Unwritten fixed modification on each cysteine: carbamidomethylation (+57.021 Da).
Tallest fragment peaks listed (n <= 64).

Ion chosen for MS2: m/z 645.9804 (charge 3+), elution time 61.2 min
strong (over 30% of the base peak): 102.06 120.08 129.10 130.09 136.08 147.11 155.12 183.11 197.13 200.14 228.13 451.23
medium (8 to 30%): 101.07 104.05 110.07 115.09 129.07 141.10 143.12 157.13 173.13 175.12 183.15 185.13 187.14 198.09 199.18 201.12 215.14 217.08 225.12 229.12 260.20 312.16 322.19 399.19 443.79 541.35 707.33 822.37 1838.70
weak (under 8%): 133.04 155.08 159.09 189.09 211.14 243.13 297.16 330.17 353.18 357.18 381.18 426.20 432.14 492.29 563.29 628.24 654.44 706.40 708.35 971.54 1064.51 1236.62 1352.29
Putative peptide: NISEVTVEIEDGSGDMLK (0.90)
Mods: none | Chemical formula: C80H134N20O33S | Theoretical neutral mass: 1934.9143 Da | Intensity explained: 35% | Backbone bonds with an ion: 7 of 17 | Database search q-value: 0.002 | Observed mass: 1934.919 Da
Annotated peaks: [(147.11, "y(1)"), (260.20, "y(2)"), (563.29, "y(5)"), (707.33, "y(7)"), (822.37, "y(8)"), (1064.51, "y(10)"), (228.13, "b(2)"), (129.10, "y(1)-H2O"), (130.09, "y(1)-NH3"), (297.16, "b(3)-H2O"), (426.20, "b(4)-H2O"), (200.14, "a(2)"), (312.16, "internal-ISE-H2O"), (330.17, "internal-ISE"), (102.06, "imm E"), (104.05, "imm M")]

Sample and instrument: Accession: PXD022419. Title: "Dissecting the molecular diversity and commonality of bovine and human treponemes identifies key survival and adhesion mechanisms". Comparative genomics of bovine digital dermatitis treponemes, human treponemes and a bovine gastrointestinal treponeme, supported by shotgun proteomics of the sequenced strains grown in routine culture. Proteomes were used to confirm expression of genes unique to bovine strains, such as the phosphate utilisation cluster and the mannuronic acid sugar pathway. Sample conditions: material: cell pellet. For digestion, trypsin was used. Which instrument? Q Exactive.